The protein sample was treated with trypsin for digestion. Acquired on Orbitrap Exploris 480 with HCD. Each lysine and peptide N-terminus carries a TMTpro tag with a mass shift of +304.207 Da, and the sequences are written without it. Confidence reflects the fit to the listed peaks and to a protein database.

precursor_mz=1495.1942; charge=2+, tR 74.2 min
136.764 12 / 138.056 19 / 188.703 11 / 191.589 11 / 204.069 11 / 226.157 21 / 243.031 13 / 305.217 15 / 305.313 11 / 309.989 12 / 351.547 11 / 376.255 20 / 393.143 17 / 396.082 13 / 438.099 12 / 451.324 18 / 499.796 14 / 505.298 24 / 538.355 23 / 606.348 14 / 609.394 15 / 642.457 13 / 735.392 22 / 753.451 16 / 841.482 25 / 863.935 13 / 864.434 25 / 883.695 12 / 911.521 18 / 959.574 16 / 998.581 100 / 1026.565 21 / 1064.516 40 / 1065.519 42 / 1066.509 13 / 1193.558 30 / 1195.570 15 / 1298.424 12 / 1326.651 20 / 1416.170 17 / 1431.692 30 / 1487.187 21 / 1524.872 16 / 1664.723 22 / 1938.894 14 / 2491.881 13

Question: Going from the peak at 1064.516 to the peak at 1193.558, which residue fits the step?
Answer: The difference is 129.042, which corresponds to glutamate (E), residue mass 129.043.

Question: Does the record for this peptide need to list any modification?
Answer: None to report.

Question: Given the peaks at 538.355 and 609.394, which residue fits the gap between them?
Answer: Difference 71.039, in line with alanine (A) (residue mass 71.037).

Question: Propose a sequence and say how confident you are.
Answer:
  AETEEAEEPEEDGEDNASGSASK (0.99)

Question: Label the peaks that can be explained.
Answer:
- tag ion, 305.22
- b1, 376.26
- y1, 451.32
- b2, 505.30
- y2, 538.36
- b3, 606.35
- y3, 609.39
- b4, 735.39
- y5, 753.45
- b5, 864.43
- y7, 911.52
- b7, 1064.52
- b7 iso1, 1065.52
- b8, 1193.56
- y11, 1326.65

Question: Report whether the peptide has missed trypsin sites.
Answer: None.

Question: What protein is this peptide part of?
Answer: Microtubule-associated protein 1B (Map1b, P14873), residues 943 to 965.